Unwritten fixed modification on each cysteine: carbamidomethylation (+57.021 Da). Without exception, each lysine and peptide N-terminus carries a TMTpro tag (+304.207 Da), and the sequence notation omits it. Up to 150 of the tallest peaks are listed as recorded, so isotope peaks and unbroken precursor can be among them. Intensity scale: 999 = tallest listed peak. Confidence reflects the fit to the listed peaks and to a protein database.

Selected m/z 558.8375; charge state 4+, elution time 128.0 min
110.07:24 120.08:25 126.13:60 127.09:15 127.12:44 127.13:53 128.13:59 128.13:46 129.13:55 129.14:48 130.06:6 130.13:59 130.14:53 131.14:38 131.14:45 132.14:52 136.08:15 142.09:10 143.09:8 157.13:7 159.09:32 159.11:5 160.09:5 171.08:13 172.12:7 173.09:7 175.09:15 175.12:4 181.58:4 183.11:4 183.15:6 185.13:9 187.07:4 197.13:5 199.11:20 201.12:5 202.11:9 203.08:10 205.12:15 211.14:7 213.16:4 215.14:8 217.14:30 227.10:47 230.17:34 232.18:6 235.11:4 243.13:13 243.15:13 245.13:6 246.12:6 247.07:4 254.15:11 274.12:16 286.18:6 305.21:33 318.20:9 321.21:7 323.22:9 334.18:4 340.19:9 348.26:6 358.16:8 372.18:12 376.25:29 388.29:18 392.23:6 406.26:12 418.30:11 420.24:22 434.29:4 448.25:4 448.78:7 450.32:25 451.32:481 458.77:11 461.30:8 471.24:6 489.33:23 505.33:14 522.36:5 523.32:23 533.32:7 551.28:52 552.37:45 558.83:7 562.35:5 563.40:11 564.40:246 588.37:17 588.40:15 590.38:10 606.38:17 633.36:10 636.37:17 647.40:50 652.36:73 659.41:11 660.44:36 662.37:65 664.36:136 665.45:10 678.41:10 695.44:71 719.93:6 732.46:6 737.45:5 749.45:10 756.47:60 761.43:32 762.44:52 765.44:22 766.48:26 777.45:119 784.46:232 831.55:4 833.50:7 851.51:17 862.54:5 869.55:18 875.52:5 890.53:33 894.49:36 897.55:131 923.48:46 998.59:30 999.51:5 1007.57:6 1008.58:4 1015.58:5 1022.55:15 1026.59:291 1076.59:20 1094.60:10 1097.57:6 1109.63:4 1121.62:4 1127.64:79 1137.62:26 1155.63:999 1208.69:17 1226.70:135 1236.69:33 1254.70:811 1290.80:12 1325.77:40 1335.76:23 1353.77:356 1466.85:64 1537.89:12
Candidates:
- ALTGHLEEVVLAMLK (0.99)
Mods: only the fixed ones; Monoisotopic mass: 2231.3209 Da; Precursor error: +0.0 ppm; Intensity explained: 76%; Bond coverage: 14 of 14; Protein: Annexin A1 (Anxa1, P10107); Organism: Mus musculus; Precursor neutral mass: 2231.321 Da
Identified fragments: 451.32 -> y1, 564.40 -> y2, 695.44 -> y3, 766.48 -> y4, 376.25 -> b1, 489.33 -> b2, 590.38 -> b3, 647.40 -> b4, 784.46 -> b5, 897.55 -> b6, 1026.59 -> b7, 1155.63 -> b8, 1254.70 -> b9, 1353.77 -> b10, 1466.85 -> b11, 1537.89 -> b12, 434.29 -> y1-NH3, 678.41 -> y3-NH3, 749.45 -> y4-NH3, 862.54 -> y5-NH3, 1137.62 -> b8-H2O, 1236.69 -> b9-H2O, 1335.76 -> b10-H2O, 348.26 -> a1, 756.47 -> a5, 869.55 -> a6, 998.59 -> a7, 1127.64 -> a8, 1226.70 -> a9, 1325.77 -> a10, 157.13 -> int. LA-CO, 175.09 -> int. AM-CO, 185.13 -> int. LA, 197.13 -> int. LT-H2O, 203.08 -> int. AM, 213.16 -> int. VL, 215.14 -> int. LT, 217.14 -> int. ML-CO, 243.13 -> int. LE, 245.13 -> int. ML, 358.16 -> int. EEV, 372.18 -> int. LEE, 471.24 -> int. LEEV, 110.07 -> Imm-H, 305.21 -> cleaved tag, 126.13 -> tag reporter, 127.12 -> tag reporter, 127.13 -> tag reporter, 128.13 -> tag reporter, 128.13 -> tag reporter, 129.13 -> tag reporter, 129.14 -> tag reporter, 130.13 -> tag reporter, 130.14 -> tag reporter, 131.14 -> tag reporter, 131.14 -> tag reporter, 132.14 -> tag reporter

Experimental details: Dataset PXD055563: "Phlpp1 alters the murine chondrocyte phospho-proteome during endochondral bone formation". Taxonomy: Mus musculus. Conditions of this sample: material: chondrocytes; extract: total protein (unenriched); fraction: 11. Enzymatic digestion was performed using trypsin. Measurements were performed with Orbitrap Fusion Lumos as the instrument.